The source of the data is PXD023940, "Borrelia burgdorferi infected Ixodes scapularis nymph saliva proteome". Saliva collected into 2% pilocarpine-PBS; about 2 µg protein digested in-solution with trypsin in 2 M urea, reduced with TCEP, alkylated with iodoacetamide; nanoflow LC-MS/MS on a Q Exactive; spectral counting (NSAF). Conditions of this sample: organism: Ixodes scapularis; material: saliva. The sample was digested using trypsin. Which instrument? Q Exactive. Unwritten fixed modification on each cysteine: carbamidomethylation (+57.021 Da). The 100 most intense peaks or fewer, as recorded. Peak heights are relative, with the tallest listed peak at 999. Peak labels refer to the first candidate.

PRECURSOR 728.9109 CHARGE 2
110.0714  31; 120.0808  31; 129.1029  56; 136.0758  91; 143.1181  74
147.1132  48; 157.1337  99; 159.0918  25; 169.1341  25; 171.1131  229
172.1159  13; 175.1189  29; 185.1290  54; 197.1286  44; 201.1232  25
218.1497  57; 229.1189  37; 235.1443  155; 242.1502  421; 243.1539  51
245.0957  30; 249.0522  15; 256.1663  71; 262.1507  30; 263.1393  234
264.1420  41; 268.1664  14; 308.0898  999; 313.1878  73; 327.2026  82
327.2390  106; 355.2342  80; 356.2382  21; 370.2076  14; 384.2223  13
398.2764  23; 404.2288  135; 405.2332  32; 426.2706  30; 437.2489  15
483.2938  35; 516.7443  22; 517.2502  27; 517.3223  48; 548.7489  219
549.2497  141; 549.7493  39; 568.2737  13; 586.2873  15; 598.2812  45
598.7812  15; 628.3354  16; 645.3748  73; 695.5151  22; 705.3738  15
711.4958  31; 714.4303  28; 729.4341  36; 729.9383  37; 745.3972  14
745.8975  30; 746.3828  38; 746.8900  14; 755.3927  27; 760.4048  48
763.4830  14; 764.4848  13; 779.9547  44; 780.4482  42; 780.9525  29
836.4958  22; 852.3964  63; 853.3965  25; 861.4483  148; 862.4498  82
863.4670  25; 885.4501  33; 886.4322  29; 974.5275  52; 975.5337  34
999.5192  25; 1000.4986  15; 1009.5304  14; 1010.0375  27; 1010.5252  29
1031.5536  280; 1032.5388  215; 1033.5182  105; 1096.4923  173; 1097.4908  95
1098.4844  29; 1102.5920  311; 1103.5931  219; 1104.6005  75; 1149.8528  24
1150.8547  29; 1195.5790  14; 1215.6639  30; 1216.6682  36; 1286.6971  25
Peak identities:
* 147.1132 = y1
* 218.1497 = y2
* 404.2288 = y3
* 517.3223 = y4
* 645.3748 = y6
* 760.4048 = y7
* 861.4483 = y8
* 974.5275 = y9
* 1031.5536 = y10
* 1102.5920 = y11
* 1215.6639 = y12
* 1286.6971 = y13
* 171.1131 = b2
* 242.1502 = b3
* 355.2342 = b4
* 426.2706 = b5
* 483.2938 = b6
* 129.1029 = y1-H2O
* 201.1232 = y2-NH3
* 143.1181 = a2
* 327.2390 = a4
* 398.2764 = a5
* 256.1663 = internal AAI
* 313.1878 = internal AIAG
* 327.2026 = internal AAIA
* 159.0918 = imm. W
* 172.1159 = b2 13C
* 243.1539 = b3 13C
* 356.2382 = b4 13C
* 405.2332 = y3 13C
* 862.4498 = y8 13C
* 975.5337 = y9 13C
* 1103.5931 = y11 13C
* 1104.6005 = y11 13C2
* 1216.6682 = y12 13C
Shortlist:
#1 VAAIAGLTDGAIWAK (confident, 99%)
Elemental formula: C67H109N17O19; Error: -0.9 ppm; Matched intensity: 44%; Bond coverage: 12 of 14; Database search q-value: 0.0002; Order not fixed by the main ion series: V1-A2, G10-A11